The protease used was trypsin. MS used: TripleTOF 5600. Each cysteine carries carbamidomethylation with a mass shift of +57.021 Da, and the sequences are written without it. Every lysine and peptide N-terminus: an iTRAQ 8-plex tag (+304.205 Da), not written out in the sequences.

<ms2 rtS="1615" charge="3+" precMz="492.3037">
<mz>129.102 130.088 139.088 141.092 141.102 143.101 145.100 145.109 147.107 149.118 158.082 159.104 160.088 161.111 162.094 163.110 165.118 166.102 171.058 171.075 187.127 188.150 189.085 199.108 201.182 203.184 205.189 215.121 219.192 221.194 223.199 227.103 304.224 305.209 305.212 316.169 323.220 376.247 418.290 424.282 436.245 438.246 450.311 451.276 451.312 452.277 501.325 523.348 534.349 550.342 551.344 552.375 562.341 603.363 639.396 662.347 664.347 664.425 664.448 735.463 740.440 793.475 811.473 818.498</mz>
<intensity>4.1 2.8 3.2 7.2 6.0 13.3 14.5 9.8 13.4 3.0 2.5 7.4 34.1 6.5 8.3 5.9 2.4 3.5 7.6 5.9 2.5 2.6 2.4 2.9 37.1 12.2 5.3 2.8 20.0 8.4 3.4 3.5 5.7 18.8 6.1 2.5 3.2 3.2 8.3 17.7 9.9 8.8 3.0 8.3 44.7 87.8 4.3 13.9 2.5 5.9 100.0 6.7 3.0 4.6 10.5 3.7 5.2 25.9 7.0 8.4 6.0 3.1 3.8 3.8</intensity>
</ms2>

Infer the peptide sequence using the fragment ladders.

The 3+ precursor at m/z 492.3037 corresponds to a neutral mass of 1473.889 Da.

From a start of water plus a proton (19.018), the y ions read from the C-terminal end:
y1 451.312: +432.294 = K(+304.21)
y3 639.396: +188.084 = a gap, perhaps S + T
y4 740.440: +101.044 = T
y5 811.473: +71.033 = A
Intact peptide (MH+) less the final y ion: 663.42 = a gap (residues unknown)

Here is the b series, read from the N-terminus and starting from a proton (1.007):
b1 452.277: +451.270 = F with the terminal +304.21
b2 551.344: +99.067 = V
b3 664.425: +113.081 = L/I
b4 735.463: +71.038 = A

Sequence with mass gaps: FVLAT{188.084}K. L = Leu or Ile.

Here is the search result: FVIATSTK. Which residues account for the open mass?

188.084: ST, 188.080 by calculation
Peptide mass: 1473.902 Da (calculated).

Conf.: 99%
Annotation: 171.08 [TS-H2O internal], 189.09 [TS internal], 305.21 [tag ion], 424.28 [a1], 451.31 [y1], 452.28 [b1], 523.35 [a2], 534.35 [y2-H2O], 551.34 [b2], 639.40 [y3], 664.43 [b3], 735.46 [b4], 740.44 [y4], 793.48 [y5-H2O], 811.47 [y5], 818.50 [b5-H2O]